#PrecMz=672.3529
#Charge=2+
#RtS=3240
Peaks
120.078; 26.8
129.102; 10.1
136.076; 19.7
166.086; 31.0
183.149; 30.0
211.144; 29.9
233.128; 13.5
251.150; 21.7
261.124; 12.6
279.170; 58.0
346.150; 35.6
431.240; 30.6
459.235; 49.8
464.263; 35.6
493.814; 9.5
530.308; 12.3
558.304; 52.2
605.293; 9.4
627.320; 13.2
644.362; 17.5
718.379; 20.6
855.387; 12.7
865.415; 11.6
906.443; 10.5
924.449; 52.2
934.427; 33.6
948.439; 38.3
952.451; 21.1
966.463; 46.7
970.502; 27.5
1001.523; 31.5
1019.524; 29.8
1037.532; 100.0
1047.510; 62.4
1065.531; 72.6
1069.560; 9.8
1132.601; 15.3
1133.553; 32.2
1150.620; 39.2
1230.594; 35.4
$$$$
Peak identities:
  166.086 y1+
  279.170 y2+
  970.502 y8+
  1133.553 y9+
  1230.594 y10+
  211.144 b2+
  718.379 b6+
  865.415 b7+
  966.463 b8+
  1065.531 b9+
  1069.560 y9-CH4SO+
  948.439 b8-H2O+
  1047.510 b9-H2O+
  183.149 a2+
  1037.532 a9+
  233.128 int. PY-CO
  261.124 int. PY
  605.293 int. PYSEK
  136.076 imm(Y)
Candidate sequences:
  LPYSEKM[Oxidation]TVLF - high, 99%
PTMs: oxidation on M7; Elemental formula: C63H98N12O18S; Matched intensity: 54%; Bonds covered: 8 of 10; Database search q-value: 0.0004

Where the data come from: The origin of the sample is Homo sapiens. Sample details: strain: C1R.B*35:01; material: B-lymphoblastoid cells; genotype: transfected with HLA-B*35:01; treatment: uninfected; extract: HLA class I peptides immunopurified with W6/32 antibody; fraction: pool 6. No protease was added before measurement. Mass spectrometer used: Q Exactive.